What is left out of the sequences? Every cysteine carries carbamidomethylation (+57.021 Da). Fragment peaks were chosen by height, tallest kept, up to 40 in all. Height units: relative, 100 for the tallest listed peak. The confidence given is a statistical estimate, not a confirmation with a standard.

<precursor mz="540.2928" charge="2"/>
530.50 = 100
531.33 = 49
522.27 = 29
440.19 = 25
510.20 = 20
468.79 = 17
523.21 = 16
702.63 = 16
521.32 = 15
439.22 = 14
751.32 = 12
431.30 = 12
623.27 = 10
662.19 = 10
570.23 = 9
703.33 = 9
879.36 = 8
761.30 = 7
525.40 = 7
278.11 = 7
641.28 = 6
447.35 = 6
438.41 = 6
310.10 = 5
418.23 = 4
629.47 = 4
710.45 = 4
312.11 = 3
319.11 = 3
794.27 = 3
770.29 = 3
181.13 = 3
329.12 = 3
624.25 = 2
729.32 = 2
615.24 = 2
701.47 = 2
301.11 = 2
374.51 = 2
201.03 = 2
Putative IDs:
1. SLQQLAEER[Label:13C(6)]: 0.99
PTMs: a heavy SILAC label on R9; Formula: C38[13C]6H76N14O17; Calculated mass: 1078.5714 Da; Precursor error: -0.3 ppm; Explained intensity: 29%; Species: Homo sapiens
Fragment annotation: 440.19 y7²⁺ or b4-NH3; 510.20 y4; 439.22 y3; 751.32 y6; 431.30 y7-H2O²⁺; 623.27 y5; 570.23 b5; 879.36 y7; 641.28 b6; 310.10 y2; 770.29 b7; 181.13 y1; 329.12 b3; 301.11 a3; 201.03 b2

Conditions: Source species: Homo sapiens. The study searches for cellular proteins that bind the interferon-induced antiviral protein MX2 in human 293T cells. Tagged MX2, MX1, the MX2 R11-13A mutant, GFP or GFP fused to the MX2 amino-terminal domain, or empty vector were over-expressed in cells labelled by 3-plex SILAC, affinity purified, pooled and compared by binding protein ratios. The sample: strain: 293T; material: cell lysate; extract: streptavidin affinity purification. Protein digestion was performed with trypsin. Instrument: LTQ Orbitrap Velos. MS2 resolution: low (0.5 m/z tolerance).